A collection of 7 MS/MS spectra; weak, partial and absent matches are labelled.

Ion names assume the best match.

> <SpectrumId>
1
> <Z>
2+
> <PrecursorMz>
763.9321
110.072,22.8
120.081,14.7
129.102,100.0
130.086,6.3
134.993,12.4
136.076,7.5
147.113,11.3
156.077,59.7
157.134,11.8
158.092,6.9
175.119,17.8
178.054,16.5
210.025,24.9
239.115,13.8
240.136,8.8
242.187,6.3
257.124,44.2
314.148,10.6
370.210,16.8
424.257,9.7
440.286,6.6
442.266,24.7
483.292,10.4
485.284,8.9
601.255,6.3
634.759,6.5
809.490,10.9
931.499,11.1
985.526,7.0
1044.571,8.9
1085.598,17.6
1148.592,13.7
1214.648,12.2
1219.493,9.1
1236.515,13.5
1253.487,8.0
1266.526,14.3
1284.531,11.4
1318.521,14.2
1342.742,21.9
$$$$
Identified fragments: y1 = 156.077, y2 = 257.124, y3 = 370.210, y4 = 483.292, y8 = 809.490, y10 = 1085.598, y11 = 1214.648, y12 = 1342.742, b4 = 442.266, b9 = 931.499, b10 = 1044.571, y2-18 = 239.115, b4-18 = 424.257, a2 = 157.134, internal-LK = 242.187, Imm-H = 110.072, Imm-F = 120.081
Top candidate: ALKEFEGGVIIITH [99%]

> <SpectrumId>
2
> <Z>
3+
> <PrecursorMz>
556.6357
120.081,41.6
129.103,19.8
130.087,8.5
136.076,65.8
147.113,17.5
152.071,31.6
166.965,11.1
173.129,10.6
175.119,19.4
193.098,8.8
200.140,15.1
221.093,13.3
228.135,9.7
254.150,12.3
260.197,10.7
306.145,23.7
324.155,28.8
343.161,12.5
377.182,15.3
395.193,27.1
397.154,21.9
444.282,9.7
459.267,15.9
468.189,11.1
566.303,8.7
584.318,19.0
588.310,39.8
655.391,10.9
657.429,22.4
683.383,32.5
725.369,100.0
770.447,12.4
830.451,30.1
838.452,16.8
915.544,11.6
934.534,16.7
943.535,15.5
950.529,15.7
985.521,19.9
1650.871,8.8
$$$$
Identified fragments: y1 = 175.119, y4 = 459.267, y5 = 588.310, y6 = 725.369, y7 = 838.452, y8 = 985.521, b5 = 584.318, b6 = 683.383, b7 = 830.451, b8 = 943.535, b5-18 = 566.303, a6 = 655.391, a8 = 915.544, Imm-F = 120.081
Top candidate: (carb)-RVPSTVFIHENGIR [80%]

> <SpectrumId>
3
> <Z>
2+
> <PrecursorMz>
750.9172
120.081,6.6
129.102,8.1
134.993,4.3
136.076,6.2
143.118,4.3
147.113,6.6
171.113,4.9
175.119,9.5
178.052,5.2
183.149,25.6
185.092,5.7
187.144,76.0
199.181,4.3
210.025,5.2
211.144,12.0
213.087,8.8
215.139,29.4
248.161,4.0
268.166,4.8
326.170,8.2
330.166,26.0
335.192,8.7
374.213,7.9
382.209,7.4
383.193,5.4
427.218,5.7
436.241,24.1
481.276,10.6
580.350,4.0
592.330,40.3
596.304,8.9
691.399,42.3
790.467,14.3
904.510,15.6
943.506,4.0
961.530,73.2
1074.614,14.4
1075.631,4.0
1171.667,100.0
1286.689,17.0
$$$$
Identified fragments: y1 = 147.113, y2 = 248.161, y3 = 335.192, y4 = 436.241, y6 = 592.330, y7 = 691.399, y8 = 790.467, y9 = 904.510, y10 = 961.530, y11 = 1074.614, y12 = 1171.667, y13 = 1286.689, b2 = 215.139, b3 = 330.166, b4 = 427.218, y1-18 = 129.102, a2 = 187.144, internal-LG-28 = 143.118, internal-LG = 171.113, internal-PL-28 = 183.149, internal-DP-28 = 185.092, internal-PL = 211.144, internal-DP = 213.087, internal-PLG = 268.166, internal-LDP = 326.170, internal-PLGN = 382.209, internal-DPLG = 383.193, internal-PLGNV = 481.276
Top candidate: TLDPLGNVVGVTSTK [99%]

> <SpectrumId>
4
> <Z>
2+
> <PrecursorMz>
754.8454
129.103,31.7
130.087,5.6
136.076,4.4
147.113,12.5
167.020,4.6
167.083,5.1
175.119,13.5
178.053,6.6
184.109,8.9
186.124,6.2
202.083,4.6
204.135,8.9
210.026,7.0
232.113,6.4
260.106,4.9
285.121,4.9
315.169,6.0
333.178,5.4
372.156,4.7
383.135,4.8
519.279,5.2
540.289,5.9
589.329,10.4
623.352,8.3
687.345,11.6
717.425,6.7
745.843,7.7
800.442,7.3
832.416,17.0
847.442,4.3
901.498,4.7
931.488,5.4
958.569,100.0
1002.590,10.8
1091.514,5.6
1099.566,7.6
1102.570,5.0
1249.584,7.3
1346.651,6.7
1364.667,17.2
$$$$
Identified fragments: y1 = 147.113, y2 = 204.135, y3 = 333.178, y5 = 519.279, y8 = 832.416, y9 = 931.488, y10 = 1091.514, y12 = 1249.584, b2 = 260.106, y1-18 = 129.103, y1-17 = 130.087, y2-18 = 186.124, y3-18 = 315.169, a2 = 232.113, p-18^2 = 745.843
Top candidate: QMSAC(cam)VGQQSVEGK [99%]

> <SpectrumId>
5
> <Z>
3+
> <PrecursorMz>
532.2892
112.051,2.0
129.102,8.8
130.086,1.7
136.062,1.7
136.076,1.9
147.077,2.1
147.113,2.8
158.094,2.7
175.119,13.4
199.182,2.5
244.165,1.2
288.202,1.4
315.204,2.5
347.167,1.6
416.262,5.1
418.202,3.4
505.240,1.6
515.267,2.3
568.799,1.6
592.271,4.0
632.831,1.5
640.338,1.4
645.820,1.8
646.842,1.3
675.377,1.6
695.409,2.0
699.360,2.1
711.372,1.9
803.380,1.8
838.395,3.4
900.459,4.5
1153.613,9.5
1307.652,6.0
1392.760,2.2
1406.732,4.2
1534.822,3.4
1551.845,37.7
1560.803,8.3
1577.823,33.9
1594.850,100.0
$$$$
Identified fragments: none
Top candidate: unassigned

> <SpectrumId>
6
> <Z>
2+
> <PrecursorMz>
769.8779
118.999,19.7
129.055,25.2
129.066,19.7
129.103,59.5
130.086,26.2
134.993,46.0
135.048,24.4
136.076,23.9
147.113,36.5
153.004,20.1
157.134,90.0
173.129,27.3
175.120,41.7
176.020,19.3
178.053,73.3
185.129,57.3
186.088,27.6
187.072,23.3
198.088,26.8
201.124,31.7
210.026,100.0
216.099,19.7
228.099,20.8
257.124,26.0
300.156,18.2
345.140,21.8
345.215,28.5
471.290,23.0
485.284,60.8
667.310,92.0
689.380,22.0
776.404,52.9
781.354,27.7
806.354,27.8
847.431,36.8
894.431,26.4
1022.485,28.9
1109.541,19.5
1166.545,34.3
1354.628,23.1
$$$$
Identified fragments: y1 = 147.113, y5 = 667.310, y6 = 781.354, y7 = 894.431, y9 = 1022.485, y10 = 1109.541, y11 = 1166.545, y13 = 1354.628, b2 = 185.129, y1-18 = 129.103, y1-17 = 130.086, a2 = 157.134, internal-SGA-18 = 198.088, internal-SGA = 216.099, Imm-Y = 136.076
Top candidate: AISTGSGALNPEYMK [99%]

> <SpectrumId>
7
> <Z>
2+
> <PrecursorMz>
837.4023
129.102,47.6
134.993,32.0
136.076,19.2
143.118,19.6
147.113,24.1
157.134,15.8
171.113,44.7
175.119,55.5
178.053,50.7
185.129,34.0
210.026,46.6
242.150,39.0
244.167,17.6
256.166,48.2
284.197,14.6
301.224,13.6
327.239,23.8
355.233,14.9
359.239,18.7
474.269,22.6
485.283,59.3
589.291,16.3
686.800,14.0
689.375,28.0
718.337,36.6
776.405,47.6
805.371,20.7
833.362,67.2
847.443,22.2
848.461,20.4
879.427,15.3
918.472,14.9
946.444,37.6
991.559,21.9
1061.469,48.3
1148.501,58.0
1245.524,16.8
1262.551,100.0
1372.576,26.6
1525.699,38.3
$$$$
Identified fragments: y1 = 175.119, y3 = 359.239, y4 = 474.269, y5 = 589.291, y6 = 718.337, y7 = 833.362, y8 = 946.444, y9 = 1061.469, y10 = 1148.501, y11 = 1262.551, b2 = 171.113, b3 = 284.197, y11-17 = 1245.524, y12-18 = 1372.576, y12-18^2 = 686.800, a2 = 143.118, internal-AL-28 = 157.134, internal-AL = 185.129, internal-LQ = 242.150
Top candidate: VALQNSDIDEDDALR [99%]

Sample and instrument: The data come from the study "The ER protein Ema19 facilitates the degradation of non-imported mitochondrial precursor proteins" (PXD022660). The study covers Chlamydomonas reinhardtii and Saccharomyces cerevisiae. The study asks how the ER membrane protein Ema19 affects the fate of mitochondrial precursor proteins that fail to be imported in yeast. Digestion of the proteins employed trypsin. MS used: Q Exactive HF. Charge deconvolution was applied to those fragments whose charge was readable.